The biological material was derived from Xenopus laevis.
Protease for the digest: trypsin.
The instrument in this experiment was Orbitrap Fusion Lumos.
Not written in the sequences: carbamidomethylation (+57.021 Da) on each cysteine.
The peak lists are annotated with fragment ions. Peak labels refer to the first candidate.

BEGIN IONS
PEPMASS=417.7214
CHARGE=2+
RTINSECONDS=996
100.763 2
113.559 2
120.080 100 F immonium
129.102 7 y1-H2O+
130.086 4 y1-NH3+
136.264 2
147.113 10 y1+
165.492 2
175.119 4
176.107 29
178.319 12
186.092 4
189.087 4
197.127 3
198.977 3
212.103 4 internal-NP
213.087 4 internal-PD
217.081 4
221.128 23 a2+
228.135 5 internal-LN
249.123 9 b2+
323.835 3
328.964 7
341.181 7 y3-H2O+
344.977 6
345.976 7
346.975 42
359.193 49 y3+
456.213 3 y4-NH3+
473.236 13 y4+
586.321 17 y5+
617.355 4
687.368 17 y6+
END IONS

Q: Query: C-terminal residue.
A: It is lysine (K).

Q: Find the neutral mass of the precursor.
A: With 1.00728 as the proton mass, (m/z − 1.00728) × 2 = 833.428 Da.

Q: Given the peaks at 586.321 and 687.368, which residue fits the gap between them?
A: The match is threonine (T): gap 101.047, residue mass 101.048.

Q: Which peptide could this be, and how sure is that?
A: FTLNPDK, 98%

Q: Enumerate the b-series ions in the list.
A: b2.

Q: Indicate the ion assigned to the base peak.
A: m/z 120.080 is due to F immonium, that is, the immonium ion of phenylalanine.

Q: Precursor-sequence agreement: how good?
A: The calculated value is m/z 417.7214, and the resulting error is -0.1 ppm.